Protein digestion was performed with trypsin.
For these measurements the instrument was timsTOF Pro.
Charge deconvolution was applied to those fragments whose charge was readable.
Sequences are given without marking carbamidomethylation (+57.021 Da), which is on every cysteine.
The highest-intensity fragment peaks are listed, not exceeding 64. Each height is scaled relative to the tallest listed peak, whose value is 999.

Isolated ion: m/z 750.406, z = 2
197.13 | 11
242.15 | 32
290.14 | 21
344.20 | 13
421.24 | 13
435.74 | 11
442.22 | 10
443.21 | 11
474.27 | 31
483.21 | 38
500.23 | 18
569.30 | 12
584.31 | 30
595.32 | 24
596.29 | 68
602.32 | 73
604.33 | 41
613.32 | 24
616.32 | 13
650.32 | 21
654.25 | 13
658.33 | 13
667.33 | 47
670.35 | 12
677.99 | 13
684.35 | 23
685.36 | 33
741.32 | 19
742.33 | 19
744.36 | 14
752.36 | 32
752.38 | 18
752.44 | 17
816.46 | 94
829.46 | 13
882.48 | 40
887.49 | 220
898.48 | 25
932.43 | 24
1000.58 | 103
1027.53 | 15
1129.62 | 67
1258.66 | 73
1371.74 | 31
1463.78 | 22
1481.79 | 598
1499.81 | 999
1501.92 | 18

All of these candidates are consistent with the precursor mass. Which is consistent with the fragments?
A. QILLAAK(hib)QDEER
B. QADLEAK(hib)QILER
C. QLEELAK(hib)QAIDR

The answer is C. In terms of matched b and y ions, the counts are 3 for A, 1 for B and 14 for C.

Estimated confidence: highly likely
Peak labels:
- parent, 1499.81
- y7, 887.49
- y8, 1000.58
- y6, 816.46
- y10, 1258.66
- y5, 602.32
- b5-NH3, 596.29
- y9, 1129.62
- b6-NH3, 667.33
- b4-NH3, 483.21
- b2, 242.15
- y11, 1371.74
- y4, 474.27
- y5-H2O, 584.31
- b7, 898.48
- b5, 613.32
- b5-H2O, 595.32
- b6, 684.35
- y2, 290.14
- b4, 500.23
- internal-EELA, 443.21
- y7-NH3²⁺, 435.74